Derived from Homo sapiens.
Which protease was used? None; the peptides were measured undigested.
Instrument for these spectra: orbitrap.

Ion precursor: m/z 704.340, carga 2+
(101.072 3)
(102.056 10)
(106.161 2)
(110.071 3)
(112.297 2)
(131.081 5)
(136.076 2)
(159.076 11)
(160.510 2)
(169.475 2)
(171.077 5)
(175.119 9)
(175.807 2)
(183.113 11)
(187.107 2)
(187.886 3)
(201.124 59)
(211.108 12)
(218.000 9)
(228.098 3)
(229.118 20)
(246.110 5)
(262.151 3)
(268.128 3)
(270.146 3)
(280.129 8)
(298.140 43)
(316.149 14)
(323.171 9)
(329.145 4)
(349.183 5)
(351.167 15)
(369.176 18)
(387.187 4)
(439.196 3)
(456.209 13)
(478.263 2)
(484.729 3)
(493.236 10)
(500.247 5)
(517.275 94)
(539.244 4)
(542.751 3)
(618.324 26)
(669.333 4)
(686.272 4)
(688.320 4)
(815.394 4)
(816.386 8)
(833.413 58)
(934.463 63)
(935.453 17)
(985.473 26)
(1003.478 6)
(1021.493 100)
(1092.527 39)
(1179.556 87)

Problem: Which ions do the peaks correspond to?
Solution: 175.119 = y1 +R, 262.151 = y2 +S, 349.183 = y3 +S, 517.275 = y5 +PA, 618.324 = y6 +T, 833.413 = y8 +QS, 934.463 = y9 +T, 1021.493 = y10 +S, 1092.527 = y11 +A, 1179.556 = y12 +S, 229.118 = b2 +EV, 316.149 = b3 +S, 387.187 = b4 +A, 500.247 = y5-NH3, 688.320 = y7-NH3, 815.394 = y8-H2O, 816.386 = y8-NH3, 1003.478 = y10-H2O, 211.108 = b2-H2O, 298.140 = b3-H2O, 369.176 = b4-H2O, 456.209 = b5-H2O, 102.056 = a1, 201.124 = a2, 131.081 = int SA-CO, 159.076 = int SA, 187.107 = int VS, 228.098 = int SAS-H2O, 246.110 = int SAS, 270.146 = int TPA, 101.072 = Q immonium

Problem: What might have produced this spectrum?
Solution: EVSASTQSTPASSR, 99%

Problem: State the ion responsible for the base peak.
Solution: m/z 1021.493 is identified as y10, representing the last 10 residues (STQSTPASSR), charge 1+.